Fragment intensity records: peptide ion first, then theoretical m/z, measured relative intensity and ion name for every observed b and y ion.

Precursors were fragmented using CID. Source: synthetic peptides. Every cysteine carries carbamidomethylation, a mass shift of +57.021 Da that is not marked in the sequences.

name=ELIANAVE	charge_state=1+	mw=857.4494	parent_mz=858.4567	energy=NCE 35
# mass/charge	abundance	Annotation
356.218	68	b_3
427.255	27	b_4
432.209	41	y_4
503.246	110	y_5
541.298	96	b_5
612.335	493	b_6
616.330	110	y_6
711.404	999	b_7
END

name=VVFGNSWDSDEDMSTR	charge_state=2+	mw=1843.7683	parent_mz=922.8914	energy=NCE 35
# mass/charge	abundance	Annotation
346.213	20	b_3
363.199	80	y_3
494.239	80	y_4
517.277	30	b_5
604.309	30	b_6
609.266	80	y_5
721.778	20	y_12²⁺
738.309	70	y_6
750.289	40	y_13²⁺
790.388	40	b_7
823.823	999	y_14²⁺
853.336	80	y_7
873.357	50	y_15²⁺
905.415	230	b_8
940.368	220	y_8
992.447	20	b_9
1055.395	340	y_9
1107.474	40	b_10
1236.517	40	b_11
1241.474	250	y_10
1328.506	170	y_11
1351.544	40	b_12
1442.549	70	y_12
1482.584	60	b_13
1499.570	110	y_13
1569.616	20	b_14
1646.639	70	y_14
1670.664	10	b_15
END

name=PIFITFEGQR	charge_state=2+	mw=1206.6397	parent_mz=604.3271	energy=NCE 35
# mass/charge	abundance	Annotation
175.119	20	y_1
211.144	210	b_2
303.178	70	y_2
358.213	350	b_3
360.199	200	y_3
471.297	220	b_4
489.242	250	y_4
499.259	40	y_8²⁺
555.801	30	y_9²⁺
572.344	200	b_5
636.310	400	y_5
719.413	70	b_6
737.358	779	y_6
848.455	110	b_7
850.442	390	y_7
905.477	30	b_8
997.510	999	y_8
1033.535	40	b_9
1110.594	40	y_9
END

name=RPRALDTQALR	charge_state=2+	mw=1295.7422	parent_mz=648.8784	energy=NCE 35
# mass/charge	abundance	Annotation
254.161	105	b_2
561.823	158	b_10²⁺
570.828	841	y_10²⁺
588.346	999	y_5
594.383	105	b_5
709.410	579	b_6
810.458	53	b_7
887.495	158	y_8
1043.596	105	y_9
1122.638	105	b_10
1140.648	105	y_10
END